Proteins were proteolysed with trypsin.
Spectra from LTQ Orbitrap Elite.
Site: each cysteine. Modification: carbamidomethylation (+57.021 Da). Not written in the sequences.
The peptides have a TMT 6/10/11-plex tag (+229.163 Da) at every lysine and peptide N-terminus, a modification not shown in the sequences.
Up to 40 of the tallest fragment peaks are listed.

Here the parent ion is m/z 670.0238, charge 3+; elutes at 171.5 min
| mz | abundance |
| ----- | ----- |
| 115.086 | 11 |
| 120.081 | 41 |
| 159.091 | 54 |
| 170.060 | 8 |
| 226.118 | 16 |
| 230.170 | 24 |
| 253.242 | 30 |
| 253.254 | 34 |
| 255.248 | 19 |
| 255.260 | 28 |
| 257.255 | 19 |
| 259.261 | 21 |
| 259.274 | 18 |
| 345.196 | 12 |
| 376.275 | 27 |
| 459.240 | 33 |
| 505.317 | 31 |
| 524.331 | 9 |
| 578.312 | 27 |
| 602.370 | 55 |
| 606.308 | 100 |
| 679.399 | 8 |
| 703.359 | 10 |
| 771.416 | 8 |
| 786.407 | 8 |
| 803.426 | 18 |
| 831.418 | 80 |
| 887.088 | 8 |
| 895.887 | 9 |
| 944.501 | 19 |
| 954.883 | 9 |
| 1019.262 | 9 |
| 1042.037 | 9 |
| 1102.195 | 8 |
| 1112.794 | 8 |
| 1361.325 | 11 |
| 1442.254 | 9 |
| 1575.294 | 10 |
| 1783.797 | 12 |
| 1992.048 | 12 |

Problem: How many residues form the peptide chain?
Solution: 12 residues long.

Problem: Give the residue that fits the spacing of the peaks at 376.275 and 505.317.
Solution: That is a gap of 129.042, so it matches glutamate (E) (residue mass 129.043).

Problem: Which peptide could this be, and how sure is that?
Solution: DNFPQIFEWPEK
Probability correct: 99%

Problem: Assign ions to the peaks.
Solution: 120.081 -> immonium F; 159.091 -> immonium W; 226.118 -> int. PQ; 230.170 -> whole tag; 345.196 -> b(1); 376.275 -> y(1); 459.240 -> b(2); 505.317 -> y(2); 578.312 -> a(3); 602.370 -> y(3); 606.308 -> b(3); 703.359 -> b(4); 771.416 -> y(4)-NH3; 803.426 -> a(5); 831.418 -> b(5); 944.501 -> b(6)

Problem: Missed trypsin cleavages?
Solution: No site was missed.